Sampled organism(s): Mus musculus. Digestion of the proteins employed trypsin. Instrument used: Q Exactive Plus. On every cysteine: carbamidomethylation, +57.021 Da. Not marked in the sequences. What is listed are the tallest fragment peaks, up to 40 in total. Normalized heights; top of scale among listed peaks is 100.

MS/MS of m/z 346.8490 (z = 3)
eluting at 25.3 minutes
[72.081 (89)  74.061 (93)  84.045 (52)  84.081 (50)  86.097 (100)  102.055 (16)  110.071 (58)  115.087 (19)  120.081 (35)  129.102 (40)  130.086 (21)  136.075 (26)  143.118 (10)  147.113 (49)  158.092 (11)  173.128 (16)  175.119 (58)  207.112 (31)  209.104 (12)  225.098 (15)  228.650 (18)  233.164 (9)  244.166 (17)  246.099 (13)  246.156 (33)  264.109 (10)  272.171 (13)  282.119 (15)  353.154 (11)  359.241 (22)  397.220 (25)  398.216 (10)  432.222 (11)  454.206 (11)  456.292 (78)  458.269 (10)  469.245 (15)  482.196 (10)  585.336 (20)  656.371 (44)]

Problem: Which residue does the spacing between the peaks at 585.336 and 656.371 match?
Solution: They sit 71.035 apart, and that matches alanine (A) (residue mass 71.037).

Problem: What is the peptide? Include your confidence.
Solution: TGSHAEPLAR (0.99)

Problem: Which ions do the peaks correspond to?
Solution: 175.12 [y1]; 246.16 [y2]; 359.24 [y3]; 456.29 [y4]; 228.65 [y4 2+]; 585.34 [y5]; 656.37 [y6]; 397.22 [y7 2+]; 469.25 [y9 2+]; 454.21 [b5]; 158.09 [y1-NH3]; 432.22 [y8-NH3 2+]; 74.06 [a1]; 209.10 [HA internal]; 225.10 [SH internal]; 264.11 [GSH-H2O internal]; 282.12 [GSH internal]; 353.15 [GSHA internal]; 84.05 [immonium E-H2O]; 86.10 [immonium L/I]; 102.06 [immonium E]; 110.07 [immonium H]

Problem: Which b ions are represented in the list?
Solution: b5.

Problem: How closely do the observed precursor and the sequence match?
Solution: The theoretical m/z is 346.8491, which gives an error of -0.2 ppm.

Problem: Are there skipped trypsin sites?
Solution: No.

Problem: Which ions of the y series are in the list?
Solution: y1, y2, y3, y4, y5, y6, y7 and y9.